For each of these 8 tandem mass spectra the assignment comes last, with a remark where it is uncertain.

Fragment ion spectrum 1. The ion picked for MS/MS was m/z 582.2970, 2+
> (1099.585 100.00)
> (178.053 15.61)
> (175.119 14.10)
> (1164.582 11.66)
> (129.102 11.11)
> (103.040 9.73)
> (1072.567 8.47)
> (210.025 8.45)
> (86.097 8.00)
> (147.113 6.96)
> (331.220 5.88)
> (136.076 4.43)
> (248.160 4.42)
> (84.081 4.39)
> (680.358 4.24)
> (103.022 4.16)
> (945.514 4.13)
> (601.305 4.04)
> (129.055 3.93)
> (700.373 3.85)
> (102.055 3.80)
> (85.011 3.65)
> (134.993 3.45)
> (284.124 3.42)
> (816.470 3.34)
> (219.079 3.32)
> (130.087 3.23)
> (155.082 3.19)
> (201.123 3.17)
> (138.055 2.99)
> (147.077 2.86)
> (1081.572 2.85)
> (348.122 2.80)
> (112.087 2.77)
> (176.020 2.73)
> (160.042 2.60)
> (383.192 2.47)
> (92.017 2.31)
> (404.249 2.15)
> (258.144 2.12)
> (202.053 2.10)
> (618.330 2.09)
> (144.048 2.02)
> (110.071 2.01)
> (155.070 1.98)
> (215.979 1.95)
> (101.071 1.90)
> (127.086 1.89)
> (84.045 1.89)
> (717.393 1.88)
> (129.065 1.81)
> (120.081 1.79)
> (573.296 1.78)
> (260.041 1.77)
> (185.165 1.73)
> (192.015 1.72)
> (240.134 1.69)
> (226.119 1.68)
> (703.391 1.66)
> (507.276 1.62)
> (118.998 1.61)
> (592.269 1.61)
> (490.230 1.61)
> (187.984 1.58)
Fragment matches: 175.12 y1; 331.22 y2; 618.33 y5; 717.39 y6; 816.47 y7; 945.51 y8; 219.08 b2; 348.12 b3; 601.31 y5-NH3; 700.37 y6-NH3; 155.08 b2-CH4SO; 284.12 b3-CH4SO; 383.19 b4-CH4SO; 573.30 precursor-H2O(2+); 84.05 E-H2O immonium; 102.06 E immonium; 112.09 R-NH3 immonium
Sequences that fit:
1) AM(ox)EVVASERR (probable)

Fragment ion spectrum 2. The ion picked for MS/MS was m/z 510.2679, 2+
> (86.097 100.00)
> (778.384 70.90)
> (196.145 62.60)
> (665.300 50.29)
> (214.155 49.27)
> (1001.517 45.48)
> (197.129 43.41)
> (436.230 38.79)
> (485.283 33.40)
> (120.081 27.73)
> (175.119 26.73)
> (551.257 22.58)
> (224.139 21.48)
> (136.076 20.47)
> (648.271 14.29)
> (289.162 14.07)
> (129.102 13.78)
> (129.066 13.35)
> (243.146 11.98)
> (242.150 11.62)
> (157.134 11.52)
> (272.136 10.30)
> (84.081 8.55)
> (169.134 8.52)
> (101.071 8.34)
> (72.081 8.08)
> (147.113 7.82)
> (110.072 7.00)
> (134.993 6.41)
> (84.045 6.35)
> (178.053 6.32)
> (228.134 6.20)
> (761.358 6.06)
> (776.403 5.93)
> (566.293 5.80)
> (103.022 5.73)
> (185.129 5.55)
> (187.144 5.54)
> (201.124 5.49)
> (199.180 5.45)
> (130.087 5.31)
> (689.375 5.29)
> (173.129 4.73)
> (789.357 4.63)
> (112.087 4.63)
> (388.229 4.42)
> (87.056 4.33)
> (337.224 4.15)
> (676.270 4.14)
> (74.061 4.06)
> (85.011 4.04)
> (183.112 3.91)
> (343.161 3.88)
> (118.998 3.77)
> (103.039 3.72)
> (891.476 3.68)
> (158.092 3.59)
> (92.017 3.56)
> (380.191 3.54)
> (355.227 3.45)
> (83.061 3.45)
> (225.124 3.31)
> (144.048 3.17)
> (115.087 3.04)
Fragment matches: 175.12 y1; 289.16 y2; 436.23 y3; 551.26 y4; 665.30 y5; 778.38 y6; 891.48 y7; 242.15 b2; 158.09 y1-NH3; 272.14 y2-NH3; 648.27 y5-NH3; 761.36 y6-NH3; 224.14 b2-H2O; 225.12 b2-NH3; 337.22 b3-H2O; 566.29 b5-H2O; 101.07 a1; 214.16 a2; 228.13 internal-LN; 343.16 internal-LND; 84.05 Q-NH3 immonium; 86.10 L/I immonium; 87.06 N immonium; 112.09 R-NH3 immonium; 120.08 F immonium
Sequences that fit:
1) QILNDFNR (confident)

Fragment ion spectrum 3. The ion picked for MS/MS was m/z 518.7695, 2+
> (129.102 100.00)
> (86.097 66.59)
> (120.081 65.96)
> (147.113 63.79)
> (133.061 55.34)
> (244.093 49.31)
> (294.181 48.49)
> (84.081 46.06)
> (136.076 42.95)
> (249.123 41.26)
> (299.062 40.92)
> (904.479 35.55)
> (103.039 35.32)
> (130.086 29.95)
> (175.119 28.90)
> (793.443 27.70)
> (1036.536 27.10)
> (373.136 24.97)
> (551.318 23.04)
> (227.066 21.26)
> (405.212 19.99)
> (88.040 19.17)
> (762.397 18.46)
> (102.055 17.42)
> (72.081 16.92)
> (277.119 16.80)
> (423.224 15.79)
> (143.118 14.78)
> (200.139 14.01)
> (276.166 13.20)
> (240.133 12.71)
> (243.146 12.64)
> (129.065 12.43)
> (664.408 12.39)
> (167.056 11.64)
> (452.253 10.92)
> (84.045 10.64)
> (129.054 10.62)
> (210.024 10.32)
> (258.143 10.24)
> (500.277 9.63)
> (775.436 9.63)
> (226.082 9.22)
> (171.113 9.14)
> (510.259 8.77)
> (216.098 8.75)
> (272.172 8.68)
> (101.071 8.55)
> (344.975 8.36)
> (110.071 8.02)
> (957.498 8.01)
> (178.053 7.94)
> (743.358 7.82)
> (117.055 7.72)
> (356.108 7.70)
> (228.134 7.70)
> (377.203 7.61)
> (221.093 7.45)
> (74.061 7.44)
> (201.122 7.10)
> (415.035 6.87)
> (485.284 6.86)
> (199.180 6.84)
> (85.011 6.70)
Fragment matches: 147.11 y1; 294.18 y2; 423.22 y3; 551.32 y4; 276.17 y4(2+); 664.41 y5; 793.44 y6; 244.09 b2; 373.14 b3; 743.36 b6; 129.10 y1-H2O; 130.09 y1-NH3; 405.21 y3-H2O; 775.44 y6-H2O; 904.48 y7-NH3; 452.25 y7-H2O(2+); 226.08 b2-H2O; 227.07 b2-NH3; 356.11 b3-NH3; 88.04 a1; 216.10 a2; 510.26 precursor-NH3(2+); 1036.54 precursor; 240.13 internal-KE-H2O; 249.12 internal-EF-CO; 258.14 internal-KE; 277.12 internal-EF; 84.05 E-H2O immonium; 84.08 K-NH3 immonium; 86.10 L/I immonium; 101.07 Q immonium; 102.06 E immonium; 120.08 F immonium
Sequences that fit:
1) DQELKEFK (confident)

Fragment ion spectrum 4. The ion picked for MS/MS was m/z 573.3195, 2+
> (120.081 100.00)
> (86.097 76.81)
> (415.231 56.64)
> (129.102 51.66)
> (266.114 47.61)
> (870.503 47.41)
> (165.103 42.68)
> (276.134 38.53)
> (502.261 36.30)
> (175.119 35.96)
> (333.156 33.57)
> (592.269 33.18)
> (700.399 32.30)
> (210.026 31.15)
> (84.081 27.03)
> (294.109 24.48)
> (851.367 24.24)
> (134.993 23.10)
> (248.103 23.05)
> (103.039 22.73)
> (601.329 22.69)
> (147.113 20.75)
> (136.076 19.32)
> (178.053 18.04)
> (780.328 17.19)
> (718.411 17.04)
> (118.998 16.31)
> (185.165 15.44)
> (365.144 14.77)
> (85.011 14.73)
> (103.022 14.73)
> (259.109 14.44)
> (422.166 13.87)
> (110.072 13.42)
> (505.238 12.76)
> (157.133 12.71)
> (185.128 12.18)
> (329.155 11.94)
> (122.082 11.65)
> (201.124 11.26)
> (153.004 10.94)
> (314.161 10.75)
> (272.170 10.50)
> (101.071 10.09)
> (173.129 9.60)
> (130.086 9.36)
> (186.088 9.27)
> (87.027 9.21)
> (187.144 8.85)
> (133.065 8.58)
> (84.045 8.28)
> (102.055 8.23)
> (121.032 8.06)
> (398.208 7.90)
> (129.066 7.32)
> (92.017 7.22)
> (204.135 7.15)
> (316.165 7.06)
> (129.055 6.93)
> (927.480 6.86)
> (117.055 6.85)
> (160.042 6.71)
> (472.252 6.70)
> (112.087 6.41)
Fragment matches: 147.11 y1; 204.14 y2; 415.23 y4; 502.26 y5; 601.33 y6; 700.40 y7; 870.50 y9; 276.13 b2; 333.16 b3; 129.10 y1-H2O; 130.09 y1-NH3; 398.21 y4-NH3; 259.11 b2-NH3; 84.05 Q-NH3 immonium; 84.08 K-NH3 immonium; 86.10 L/I immonium; 101.07 Q immonium; 120.08 F immonium
Sequences that fit:
1) FQGIVVSPNGK (confident)

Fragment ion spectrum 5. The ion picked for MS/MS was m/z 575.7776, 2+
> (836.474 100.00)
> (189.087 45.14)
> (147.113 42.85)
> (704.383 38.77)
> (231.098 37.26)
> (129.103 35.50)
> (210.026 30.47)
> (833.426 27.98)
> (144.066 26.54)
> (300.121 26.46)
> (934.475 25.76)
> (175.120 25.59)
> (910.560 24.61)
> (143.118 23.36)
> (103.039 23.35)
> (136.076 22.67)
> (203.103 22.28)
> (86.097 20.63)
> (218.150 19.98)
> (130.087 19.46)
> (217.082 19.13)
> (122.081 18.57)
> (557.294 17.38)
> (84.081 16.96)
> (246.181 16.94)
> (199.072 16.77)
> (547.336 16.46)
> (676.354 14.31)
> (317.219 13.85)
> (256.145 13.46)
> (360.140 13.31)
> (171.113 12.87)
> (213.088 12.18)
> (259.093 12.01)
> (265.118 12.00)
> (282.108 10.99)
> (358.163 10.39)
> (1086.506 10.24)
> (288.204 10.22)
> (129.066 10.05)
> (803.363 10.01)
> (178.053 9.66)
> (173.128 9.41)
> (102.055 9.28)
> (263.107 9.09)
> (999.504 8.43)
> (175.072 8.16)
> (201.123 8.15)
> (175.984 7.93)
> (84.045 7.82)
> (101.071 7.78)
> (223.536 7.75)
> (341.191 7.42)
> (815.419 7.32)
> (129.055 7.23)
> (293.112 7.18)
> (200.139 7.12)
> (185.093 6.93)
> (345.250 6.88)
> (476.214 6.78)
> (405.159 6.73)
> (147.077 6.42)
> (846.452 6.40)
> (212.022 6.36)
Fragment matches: 147.11 y1; 246.18 y2; 345.25 y3; 704.38 y6; 833.43 y7; 934.48 y8; 217.08 b2; 129.10 y1-H2O; 130.09 y1-NH3; 815.42 y7-H2O; 199.07 b2-H2O; 300.12 b3-H2O; 189.09 a2; 360.14 internal-TEE; 84.05 E-H2O immonium; 84.08 K-NH3 immonium; 102.06 E immonium
Sequences that fit:
1) DTTEETEVVK (confident)

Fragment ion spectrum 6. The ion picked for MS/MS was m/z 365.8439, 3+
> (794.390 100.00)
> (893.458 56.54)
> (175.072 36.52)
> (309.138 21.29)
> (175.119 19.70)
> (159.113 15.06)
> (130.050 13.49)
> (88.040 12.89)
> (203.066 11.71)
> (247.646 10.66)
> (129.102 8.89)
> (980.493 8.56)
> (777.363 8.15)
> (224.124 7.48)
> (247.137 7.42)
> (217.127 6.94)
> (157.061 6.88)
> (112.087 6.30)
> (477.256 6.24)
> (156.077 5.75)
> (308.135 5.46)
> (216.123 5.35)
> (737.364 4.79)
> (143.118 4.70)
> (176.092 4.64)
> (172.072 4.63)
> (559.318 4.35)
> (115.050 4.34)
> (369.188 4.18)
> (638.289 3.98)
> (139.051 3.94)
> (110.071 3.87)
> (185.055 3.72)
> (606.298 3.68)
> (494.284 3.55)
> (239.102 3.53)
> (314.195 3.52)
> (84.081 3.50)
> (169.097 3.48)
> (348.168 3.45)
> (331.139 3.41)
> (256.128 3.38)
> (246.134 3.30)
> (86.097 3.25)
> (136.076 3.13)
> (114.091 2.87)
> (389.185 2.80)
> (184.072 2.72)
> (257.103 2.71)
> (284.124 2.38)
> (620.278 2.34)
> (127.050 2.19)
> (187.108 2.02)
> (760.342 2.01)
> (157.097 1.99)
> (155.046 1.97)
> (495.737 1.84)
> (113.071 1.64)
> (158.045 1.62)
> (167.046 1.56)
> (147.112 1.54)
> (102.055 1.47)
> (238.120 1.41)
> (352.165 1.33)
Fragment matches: 175.12 y1; 494.28 y3; 247.65 y3(2+); 737.36 y5; 369.19 y5(2+); 794.39 y6; 893.46 y7; 980.49 y8; 203.07 b2; 314.20 y2-NH3; 477.26 y3-NH3; 606.30 y4-NH3; 777.36 y6-NH3; 389.19 y6-NH3(2+); 185.06 b2-H2O; 284.12 b3-H2O; 88.04 a1; 175.07 a2; 129.10 internal-VG-CO; 157.10 internal-VG; 159.11 internal-SV-CO; 169.10 internal-SV-H2O; 172.07 internal-GN; 187.11 internal-SV; 102.06 E immonium; 112.09 R-NH3 immonium; 136.08 Y immonium
Sequences that fit:
1) DSVGNEYRR (confident)

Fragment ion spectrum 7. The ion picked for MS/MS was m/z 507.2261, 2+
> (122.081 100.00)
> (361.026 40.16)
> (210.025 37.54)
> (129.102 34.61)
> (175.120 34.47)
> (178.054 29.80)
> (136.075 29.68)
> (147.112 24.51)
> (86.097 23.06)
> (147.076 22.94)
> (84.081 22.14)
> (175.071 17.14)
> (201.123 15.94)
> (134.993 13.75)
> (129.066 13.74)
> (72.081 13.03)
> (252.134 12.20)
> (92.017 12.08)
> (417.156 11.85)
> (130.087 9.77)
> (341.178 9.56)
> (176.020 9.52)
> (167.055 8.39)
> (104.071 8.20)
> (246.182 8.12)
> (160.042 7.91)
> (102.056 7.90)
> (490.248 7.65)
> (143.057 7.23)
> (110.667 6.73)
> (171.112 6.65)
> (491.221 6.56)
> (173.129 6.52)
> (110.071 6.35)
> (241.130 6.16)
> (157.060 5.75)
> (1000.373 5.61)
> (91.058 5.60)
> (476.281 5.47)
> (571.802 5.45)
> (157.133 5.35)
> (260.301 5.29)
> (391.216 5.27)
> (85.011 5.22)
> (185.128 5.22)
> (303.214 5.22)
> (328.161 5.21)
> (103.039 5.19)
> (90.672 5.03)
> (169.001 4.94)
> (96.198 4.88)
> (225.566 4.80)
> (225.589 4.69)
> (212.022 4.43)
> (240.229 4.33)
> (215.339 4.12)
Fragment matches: no assignments
Sequences that fit: unassigned

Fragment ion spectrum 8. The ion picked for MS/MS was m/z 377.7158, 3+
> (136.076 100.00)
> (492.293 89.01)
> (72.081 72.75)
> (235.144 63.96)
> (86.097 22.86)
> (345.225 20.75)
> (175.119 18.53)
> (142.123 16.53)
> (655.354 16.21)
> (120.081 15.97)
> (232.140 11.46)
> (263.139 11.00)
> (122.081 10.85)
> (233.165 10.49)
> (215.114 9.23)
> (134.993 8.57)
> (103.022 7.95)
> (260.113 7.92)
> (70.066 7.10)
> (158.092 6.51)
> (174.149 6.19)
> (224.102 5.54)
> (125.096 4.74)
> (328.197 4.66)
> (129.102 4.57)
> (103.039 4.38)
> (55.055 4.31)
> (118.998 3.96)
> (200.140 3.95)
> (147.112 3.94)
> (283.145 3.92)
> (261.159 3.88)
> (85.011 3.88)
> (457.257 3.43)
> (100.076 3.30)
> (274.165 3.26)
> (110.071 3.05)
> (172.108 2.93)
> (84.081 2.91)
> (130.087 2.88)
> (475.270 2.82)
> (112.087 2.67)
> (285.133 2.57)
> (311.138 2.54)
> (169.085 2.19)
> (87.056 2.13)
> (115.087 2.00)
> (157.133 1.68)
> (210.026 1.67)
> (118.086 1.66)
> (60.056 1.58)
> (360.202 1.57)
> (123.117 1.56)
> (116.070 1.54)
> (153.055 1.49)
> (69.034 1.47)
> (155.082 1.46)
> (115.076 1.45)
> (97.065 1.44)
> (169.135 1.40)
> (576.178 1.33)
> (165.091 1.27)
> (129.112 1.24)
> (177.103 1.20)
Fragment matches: no assignments
Sequences that fit: no confident match

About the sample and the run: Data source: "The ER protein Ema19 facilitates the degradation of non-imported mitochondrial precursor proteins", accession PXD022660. The study covers Chlamydomonas reinhardtii and Saccharomyces cerevisiae. The peptides come from proteins digested with trypsin. Instrument used: Q Exactive HF. Where isotope peaks gave a fragment's charge, it was converted to its singly charged m/z.